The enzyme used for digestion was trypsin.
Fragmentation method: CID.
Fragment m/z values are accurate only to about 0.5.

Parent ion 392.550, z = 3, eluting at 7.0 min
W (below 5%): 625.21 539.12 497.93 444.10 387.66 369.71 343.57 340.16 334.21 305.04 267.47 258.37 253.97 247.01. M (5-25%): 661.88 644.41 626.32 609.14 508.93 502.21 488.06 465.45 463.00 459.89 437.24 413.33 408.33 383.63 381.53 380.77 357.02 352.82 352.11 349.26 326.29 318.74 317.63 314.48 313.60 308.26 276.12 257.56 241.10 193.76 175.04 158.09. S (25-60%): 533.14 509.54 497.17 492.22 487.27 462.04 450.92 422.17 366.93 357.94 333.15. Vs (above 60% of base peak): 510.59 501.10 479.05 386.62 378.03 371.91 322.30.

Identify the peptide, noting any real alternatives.
(+229.16)-RQEAEGTR (0.99)

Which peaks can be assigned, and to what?
p-H2O 3+ 386.62
b7 2+ 501.10
b3 2+ 322.30
y3 333.15
y5 533.14
y4 462.04
b5 2+ 422.17
b6 2+ 450.92
b4 2+ 357.94
b7-H2O 2+ 492.22
b3-NH3 626.32
b1 2+ 193.76
y1 175.04
b2 2+ 257.56
b5-H2O 2+ 413.33
y4 isotope 463.00
y2 276.12

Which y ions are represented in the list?
y1, y2, y3, y4 and y5.

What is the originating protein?
Amphiphysin (Amph, Q7TQF7), residues 48 to 55.